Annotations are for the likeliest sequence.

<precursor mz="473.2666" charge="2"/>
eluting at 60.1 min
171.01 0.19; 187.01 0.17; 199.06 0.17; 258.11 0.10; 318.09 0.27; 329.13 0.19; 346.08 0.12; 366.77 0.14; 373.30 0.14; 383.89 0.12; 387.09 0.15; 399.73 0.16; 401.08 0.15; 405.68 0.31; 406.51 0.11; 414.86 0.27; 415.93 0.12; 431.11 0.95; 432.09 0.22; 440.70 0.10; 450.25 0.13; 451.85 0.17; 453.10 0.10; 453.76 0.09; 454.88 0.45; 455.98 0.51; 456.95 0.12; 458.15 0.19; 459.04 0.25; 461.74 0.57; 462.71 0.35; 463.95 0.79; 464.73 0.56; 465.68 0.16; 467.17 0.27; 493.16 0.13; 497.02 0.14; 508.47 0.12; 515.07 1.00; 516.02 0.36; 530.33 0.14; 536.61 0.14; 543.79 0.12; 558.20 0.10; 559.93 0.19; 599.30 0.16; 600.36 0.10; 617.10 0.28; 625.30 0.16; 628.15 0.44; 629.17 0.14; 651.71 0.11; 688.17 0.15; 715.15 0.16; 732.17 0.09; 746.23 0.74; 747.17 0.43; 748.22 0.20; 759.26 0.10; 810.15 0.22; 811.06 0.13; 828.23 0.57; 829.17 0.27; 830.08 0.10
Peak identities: b2 = 187.01, b3 = 258.11, y3 = 318.09, b4 = 329.13, y4 = 431.11, y4+i = 432.09, precursor-H2O^2 = 463.95, b6 = 515.07, b6+i = 516.02, y6 = 617.10, b7 = 628.15, b7+i = 629.17, y7 = 688.17, b8 = 715.15, y8 = 759.26, b9 = 828.23, b9+i = 829.17
Sequences that fit:
#1 SVAAGELSLV | 99%
Modifications: none
Mass error: +0.8 ppm
Bond coverage: 7 of 9
Measured neutral mass: 944.519 Da

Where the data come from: Peptides were generated by digestion with trypsin. The peptide ions were fragmented by CID. Expect fragment mass errors of up to 0.5 m/z.